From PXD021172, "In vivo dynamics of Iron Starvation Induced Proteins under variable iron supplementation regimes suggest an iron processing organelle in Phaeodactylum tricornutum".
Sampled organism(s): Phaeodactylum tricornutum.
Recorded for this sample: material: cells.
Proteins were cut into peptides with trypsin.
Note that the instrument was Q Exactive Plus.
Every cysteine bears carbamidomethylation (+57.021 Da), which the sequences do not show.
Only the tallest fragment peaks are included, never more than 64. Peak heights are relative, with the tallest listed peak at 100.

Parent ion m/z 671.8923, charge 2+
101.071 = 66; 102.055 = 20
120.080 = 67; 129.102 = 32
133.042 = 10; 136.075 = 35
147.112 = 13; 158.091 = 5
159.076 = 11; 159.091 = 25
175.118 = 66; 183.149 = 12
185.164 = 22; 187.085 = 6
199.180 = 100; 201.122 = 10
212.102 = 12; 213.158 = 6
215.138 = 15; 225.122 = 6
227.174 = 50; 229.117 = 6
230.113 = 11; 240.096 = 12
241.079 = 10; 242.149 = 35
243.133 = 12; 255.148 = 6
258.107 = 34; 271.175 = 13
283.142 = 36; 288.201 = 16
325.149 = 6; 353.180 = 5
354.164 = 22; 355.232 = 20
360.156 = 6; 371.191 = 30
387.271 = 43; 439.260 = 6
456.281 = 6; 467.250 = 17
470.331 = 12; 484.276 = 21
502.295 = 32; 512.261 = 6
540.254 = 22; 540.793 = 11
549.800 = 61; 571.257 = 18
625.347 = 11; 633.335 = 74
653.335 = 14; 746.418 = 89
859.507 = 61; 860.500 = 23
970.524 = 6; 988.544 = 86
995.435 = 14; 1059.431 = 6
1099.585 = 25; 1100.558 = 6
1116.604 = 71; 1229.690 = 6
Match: ILQELLMDVLR
Confidence: 99%
Competing matches: n/a
PTMs: none | Monoisotopic mass: 1341.7690 Da | Precursor error: +0.8 ppm | Backbone bonds with an ion: 10 of 10 | Protein: Coatomer subunit beta (COPbeta, B7FZV8) | Location: 338-348 | Order not fixed by the main ion series: none
Annotated peaks: y1 (175.118); y2 (288.201); y3 (387.271); y4 (502.295); y5 (633.335); y6 (746.418); y7 (859.507); y8 (988.544); y9 (1116.604); y10 (1229.690); b2 (227.174); b3 (355.232); b4 (484.276); y1-NH3 (158.091); y2-NH3 (271.175); y9-NH3 (1099.585); y9-H2O^2 (549.800); b4-NH3 (467.250); a2 (199.180); a4 (456.281); VL-CO internal (185.164); VL internal (213.158); EL-CO internal (215.138); EL-H2O internal (225.122); QE-CO internal (230.113); QE-H2O internal (240.096); LQ internal (242.149); EL internal (243.133); QE internal (258.107); LQE-H2O internal (353.180); LMD internal (360.156); LQE internal (371.191); imm(Q) (101.071); imm(E) (102.055)